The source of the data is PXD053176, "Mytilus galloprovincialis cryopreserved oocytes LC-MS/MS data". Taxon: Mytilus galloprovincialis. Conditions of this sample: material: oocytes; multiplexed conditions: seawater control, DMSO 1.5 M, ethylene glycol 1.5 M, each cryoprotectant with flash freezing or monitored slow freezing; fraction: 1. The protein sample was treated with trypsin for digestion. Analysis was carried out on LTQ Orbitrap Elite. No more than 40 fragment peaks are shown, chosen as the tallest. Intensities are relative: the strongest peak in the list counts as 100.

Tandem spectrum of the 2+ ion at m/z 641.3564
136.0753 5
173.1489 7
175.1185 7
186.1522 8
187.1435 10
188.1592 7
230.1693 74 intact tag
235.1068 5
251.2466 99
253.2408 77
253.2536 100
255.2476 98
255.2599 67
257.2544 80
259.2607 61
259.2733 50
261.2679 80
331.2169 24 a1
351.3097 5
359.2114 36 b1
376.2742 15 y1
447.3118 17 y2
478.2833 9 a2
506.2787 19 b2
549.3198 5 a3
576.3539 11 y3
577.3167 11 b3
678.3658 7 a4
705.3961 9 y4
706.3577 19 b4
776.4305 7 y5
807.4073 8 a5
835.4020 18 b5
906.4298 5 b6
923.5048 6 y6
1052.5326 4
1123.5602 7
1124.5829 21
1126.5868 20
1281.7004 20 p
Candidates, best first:
#1 [TMT6plex]-EFAEEAK[TMT6plex] [99%]
Error: -2.8 ppm
Backbone bonds with an ion: 6 of 6
Stretches of unproven order: none